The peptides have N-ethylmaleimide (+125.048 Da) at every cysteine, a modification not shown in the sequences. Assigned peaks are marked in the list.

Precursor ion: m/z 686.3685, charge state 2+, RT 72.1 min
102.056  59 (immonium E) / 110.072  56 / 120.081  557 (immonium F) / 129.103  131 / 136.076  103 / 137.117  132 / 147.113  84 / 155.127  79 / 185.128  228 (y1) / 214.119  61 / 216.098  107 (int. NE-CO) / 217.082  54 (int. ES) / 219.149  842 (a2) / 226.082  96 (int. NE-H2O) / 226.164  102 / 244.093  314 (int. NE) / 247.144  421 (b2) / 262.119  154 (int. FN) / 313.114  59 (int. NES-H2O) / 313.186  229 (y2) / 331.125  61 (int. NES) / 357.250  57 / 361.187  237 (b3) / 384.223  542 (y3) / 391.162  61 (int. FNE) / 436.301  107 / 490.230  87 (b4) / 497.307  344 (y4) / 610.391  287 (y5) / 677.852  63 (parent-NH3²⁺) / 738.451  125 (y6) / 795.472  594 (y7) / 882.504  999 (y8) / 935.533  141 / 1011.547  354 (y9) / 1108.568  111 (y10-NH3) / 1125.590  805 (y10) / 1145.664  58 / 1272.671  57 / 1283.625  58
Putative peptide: VFNESGQLLAQR[Label:13C(6)15N(4)] - 0.99
Modifications: a heavy SILAC label on R12 | Error: +3.1 ppm | Share of listed intensity explained: 86% | Backbone bonds with an ion: 10 of 11 | Protein: Protein nessun dorma (nesd, Q9VIP0) | Residues: 570-581 | Order not shown by the fragments: V1-F2

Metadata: Sample: Drosophila melanogaster. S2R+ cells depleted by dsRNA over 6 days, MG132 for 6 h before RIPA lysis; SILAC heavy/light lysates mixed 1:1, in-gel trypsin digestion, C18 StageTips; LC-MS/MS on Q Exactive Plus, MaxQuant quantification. Experimental condition: strain: S2R+; material: cells; silac mix: Hakai knockdown (heavy) vs lacZ control knockdown (light), forward. Digestion was done with trypsin. Mass spectrometer Q Exactive Plus, fragmentation HCD.